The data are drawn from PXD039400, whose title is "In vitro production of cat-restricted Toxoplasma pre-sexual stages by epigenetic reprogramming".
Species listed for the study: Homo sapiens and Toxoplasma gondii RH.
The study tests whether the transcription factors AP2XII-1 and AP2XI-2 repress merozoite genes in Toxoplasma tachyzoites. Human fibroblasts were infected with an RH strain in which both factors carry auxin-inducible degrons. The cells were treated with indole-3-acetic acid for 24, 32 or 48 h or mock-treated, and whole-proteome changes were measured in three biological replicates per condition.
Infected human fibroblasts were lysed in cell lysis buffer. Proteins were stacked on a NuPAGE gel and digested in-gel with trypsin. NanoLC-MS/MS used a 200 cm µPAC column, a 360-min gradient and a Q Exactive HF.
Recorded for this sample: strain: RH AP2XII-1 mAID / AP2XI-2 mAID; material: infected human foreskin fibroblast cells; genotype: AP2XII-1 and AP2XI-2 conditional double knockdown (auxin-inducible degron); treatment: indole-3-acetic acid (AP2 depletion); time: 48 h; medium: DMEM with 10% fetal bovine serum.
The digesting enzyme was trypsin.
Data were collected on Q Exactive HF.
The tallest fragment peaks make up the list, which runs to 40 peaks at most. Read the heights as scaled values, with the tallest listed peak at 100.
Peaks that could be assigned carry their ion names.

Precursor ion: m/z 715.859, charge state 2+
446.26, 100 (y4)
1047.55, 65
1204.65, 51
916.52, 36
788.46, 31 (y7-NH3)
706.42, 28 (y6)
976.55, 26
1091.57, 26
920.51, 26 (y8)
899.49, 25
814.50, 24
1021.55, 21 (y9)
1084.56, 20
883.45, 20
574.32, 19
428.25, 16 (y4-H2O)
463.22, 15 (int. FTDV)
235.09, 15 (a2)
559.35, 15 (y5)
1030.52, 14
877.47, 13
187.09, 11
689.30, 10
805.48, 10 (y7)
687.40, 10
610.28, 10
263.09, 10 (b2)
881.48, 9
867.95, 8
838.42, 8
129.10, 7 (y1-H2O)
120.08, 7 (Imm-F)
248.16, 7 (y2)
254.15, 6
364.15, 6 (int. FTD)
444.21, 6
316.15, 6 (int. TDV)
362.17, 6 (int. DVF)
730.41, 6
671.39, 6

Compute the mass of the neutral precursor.
1429.703 Da, calculated as (m/z − 1.00728) × 2.

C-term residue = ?
K, lysine.

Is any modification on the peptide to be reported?
No, none to report.

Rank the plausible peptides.
MMFTDVFIPTTK
P(correct): 99%
Alternatives: none found
Probably mixed in: LASLMQTILQGEK, 2+, precursor 716.40. Ions: y5 574.32, y6 687.40, y8 916.52, y9 1047.55